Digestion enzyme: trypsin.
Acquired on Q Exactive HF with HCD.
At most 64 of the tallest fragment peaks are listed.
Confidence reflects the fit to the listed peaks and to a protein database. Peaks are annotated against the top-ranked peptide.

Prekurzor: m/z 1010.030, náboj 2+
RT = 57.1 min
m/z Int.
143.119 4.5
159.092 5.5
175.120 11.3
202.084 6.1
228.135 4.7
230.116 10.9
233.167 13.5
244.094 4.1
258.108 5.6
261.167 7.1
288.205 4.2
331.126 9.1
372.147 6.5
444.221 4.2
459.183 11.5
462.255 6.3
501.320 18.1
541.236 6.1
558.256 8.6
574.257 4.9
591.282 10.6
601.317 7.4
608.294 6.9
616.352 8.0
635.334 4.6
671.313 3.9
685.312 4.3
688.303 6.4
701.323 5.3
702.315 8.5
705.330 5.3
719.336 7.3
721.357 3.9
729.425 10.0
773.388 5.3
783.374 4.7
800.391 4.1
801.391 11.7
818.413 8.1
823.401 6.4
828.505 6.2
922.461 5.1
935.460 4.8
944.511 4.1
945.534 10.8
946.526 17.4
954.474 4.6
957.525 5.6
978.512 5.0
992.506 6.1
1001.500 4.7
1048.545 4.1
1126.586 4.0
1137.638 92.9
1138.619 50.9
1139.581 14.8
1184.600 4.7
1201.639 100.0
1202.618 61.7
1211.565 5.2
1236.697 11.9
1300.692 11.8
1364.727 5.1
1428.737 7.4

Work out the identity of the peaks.
175.12: y1 | 233.17: a2 | 288.21: y2 | 331.13: int SNE | 444.22: b4-H2O | 459.18: int SNEQ | 501.32: y4 | 574.26: b5-NH3 | 591.28: b5 | 601.32: y10++ | 616.35: y5 | 701.32: b6-H2O | 702.32: b6-NH3 | 719.34: b6 | 729.43: y6 | 800.39: b7-H2O | 801.39: b7-NH3 | 818.41: b7 | 828.51: y7 | 957.53: y8 | 1001.50: precursor-NH3++ | 1137.64: y10-CH4SO | 1184.60: y10-NH3 | 1201.64: y10 | 1236.70: y11-CH4SO | 1300.69: y11 | 1428.74: y12

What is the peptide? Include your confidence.
FISNEQVPM(ox)EVIDNVIR, probability 90%

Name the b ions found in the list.
b5, b6 and b7.